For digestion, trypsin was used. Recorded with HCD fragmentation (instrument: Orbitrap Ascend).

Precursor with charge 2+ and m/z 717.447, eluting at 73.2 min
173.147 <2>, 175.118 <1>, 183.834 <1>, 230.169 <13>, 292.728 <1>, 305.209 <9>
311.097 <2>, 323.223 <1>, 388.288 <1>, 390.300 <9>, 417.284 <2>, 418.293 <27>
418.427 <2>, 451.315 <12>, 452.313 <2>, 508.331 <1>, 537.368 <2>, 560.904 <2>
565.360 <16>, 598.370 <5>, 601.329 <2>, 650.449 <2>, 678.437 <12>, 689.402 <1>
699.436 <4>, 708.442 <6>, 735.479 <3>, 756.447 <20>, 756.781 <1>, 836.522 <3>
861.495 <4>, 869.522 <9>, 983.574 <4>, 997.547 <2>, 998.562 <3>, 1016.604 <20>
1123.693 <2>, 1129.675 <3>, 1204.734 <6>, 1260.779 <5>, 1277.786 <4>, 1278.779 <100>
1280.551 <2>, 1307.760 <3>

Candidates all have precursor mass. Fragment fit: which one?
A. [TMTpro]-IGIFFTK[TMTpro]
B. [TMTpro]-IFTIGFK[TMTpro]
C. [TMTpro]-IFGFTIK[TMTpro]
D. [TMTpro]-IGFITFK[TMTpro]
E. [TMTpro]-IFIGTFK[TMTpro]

Answer: E, [TMTpro]-IFIGTFK[TMTpro].

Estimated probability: 99%
Explained peaks: 305.209 [cleaved tag], 390.300 [a1+], 418.293 [b1+], 451.315 [y1+], 537.368 [a2+], 565.360 [b2+], 650.449 [a3+], 678.437 [b3+], 699.436 [y3+], 708.442 [prec-H2O++], 735.479 [b4+], 756.447 [y4+], 836.522 [b5+], 869.522 [y5+], 983.574 [b6+], 1016.604 [y6+]